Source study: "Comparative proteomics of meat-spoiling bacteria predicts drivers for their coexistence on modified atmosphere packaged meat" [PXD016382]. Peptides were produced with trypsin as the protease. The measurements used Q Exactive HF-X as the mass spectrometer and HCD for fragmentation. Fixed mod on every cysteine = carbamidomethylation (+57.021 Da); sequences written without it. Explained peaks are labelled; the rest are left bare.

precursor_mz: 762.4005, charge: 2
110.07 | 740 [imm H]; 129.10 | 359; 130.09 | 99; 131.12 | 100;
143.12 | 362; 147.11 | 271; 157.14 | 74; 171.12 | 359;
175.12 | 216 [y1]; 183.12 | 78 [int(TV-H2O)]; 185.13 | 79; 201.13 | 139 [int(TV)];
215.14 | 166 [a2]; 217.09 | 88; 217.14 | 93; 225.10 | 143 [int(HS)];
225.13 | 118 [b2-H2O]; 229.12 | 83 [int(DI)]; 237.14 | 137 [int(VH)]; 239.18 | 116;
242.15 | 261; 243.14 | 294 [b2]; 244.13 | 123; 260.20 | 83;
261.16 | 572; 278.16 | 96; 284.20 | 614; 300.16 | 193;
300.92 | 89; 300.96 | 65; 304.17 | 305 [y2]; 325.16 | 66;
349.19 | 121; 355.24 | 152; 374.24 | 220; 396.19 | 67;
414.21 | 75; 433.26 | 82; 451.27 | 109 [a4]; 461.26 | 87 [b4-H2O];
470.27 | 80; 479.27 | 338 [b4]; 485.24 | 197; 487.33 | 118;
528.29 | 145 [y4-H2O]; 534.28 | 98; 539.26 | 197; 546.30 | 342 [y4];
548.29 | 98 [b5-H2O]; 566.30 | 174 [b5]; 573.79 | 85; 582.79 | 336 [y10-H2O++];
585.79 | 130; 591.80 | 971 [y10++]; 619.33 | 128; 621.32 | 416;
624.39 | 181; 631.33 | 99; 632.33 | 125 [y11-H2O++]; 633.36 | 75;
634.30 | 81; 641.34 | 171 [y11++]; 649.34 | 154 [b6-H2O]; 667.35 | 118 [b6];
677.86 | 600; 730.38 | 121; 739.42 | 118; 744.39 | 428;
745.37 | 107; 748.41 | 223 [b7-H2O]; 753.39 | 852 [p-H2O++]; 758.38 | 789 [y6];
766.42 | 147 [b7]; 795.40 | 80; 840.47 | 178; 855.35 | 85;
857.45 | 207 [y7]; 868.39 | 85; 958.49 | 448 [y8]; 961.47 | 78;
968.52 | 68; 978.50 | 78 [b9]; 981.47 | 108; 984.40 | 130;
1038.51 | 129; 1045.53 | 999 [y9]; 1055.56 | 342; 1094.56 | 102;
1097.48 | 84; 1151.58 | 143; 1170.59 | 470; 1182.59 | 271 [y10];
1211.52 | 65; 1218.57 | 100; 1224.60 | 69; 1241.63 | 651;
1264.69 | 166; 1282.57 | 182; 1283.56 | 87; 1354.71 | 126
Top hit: ELVHSTVPDIEER (prob. 99%)
Mods: none
Chemical formula: C65H106N18O24
Intensity explained: 45%
Protein: DUF1801 domain-containing protein (RAK27_01085, A0AAW9JX18)
Neutral mass: 1522.786 Da
Stretches of unproven order: E1-L2, P8-D9, I10-E11